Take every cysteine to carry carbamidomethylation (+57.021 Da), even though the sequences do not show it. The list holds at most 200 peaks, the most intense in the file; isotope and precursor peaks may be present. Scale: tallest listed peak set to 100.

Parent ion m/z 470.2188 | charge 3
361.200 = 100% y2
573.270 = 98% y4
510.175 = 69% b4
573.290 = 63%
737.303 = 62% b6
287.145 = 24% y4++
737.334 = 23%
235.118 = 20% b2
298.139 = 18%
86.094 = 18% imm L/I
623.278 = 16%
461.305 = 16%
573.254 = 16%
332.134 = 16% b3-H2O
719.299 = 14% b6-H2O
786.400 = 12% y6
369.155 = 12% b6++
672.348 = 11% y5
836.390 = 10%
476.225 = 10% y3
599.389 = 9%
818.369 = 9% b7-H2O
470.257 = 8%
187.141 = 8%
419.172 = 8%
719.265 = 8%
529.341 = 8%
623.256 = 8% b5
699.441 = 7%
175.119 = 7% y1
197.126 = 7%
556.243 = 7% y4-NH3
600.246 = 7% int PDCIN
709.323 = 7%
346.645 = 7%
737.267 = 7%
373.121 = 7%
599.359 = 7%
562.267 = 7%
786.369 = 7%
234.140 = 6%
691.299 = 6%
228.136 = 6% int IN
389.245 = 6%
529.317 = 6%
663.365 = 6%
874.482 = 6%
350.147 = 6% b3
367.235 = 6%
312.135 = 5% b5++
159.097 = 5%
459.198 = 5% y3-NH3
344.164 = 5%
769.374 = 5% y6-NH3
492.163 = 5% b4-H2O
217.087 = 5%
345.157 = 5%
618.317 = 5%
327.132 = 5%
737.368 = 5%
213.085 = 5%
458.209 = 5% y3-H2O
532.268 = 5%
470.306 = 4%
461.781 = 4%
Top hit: HPDCINVPDWR (prob. 0.99)
PTMs: only the fixed ones | Elemental formula: C61H89N19O18S | Calculated mass: 1407.6354 Da | Precursor error: -0.6 ppm | Share of listed intensity explained: 59% | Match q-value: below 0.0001 | Source protein: Cell migration-inducing and hyaluronan-binding protein (CEMIP, Q8WUJ3) | Taxon: Homo sapiens | Residues the ladder does not order: H1-P2

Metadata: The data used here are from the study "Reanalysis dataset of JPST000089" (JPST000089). The biological source of the sample is Homo sapiens. Sample details: strain: TIG-120; material: dermal fibroblast cells. Proteins were subjected to digestion with trypsin. Acquisition instrument: TripleTOF 5600.